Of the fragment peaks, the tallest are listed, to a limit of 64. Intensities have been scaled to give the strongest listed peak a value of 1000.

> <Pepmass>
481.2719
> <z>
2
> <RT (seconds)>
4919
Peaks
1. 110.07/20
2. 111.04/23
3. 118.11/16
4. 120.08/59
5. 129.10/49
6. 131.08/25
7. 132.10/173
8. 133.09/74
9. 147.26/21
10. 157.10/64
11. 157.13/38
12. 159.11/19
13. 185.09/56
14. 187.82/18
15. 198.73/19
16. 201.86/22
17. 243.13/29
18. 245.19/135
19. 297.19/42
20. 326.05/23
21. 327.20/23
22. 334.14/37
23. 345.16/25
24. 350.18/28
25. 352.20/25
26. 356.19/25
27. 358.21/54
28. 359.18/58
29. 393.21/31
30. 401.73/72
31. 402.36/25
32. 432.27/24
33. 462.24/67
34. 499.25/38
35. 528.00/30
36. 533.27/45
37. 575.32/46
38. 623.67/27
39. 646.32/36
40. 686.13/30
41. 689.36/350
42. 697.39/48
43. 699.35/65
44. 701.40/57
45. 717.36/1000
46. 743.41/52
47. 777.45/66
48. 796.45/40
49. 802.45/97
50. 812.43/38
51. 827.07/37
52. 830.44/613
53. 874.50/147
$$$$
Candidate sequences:
1) SPAKDFALL (confidence 99%)
Modifications: none
Mass error: +1.3 ppm
Explained intensity: 74%
Cleavages seen: 6 of 8
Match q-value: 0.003
Taxon: Homo sapiens
Measured neutral mass: 960.529 Da
Order not fixed by the main ion series: A3-D5
Marked peaks:
717.36  b7
830.44  b8
689.36  a7
132.10  y1
874.50  y8
245.19  y2
802.45  a8
462.24  internal AKDF
777.45  y7
699.35  b7-H2O
157.10  a2
120.08  imm(F)
359.18  b7 2+
185.09  b2
297.19  internal PAK
812.43  b8-H2O
499.25  b5
334.14  internal DFA
646.32  b6
350.18  b7-H2O 2+

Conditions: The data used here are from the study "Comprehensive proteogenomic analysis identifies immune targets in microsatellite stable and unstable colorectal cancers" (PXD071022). In terms of species, the sample is from Homo sapiens. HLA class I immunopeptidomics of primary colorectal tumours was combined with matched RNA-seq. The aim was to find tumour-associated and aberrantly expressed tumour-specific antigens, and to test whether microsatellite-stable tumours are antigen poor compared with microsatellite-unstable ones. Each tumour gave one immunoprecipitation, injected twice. Sample conditions: material: primary tumor tissue (colon); clinical group: colorectal adenocarcinoma; extract: HLA class I peptides (W6/32 immunoprecipitation). The experiment did not involve protease digestion of the sample. Instrument for these spectra: Orbitrap Ascend.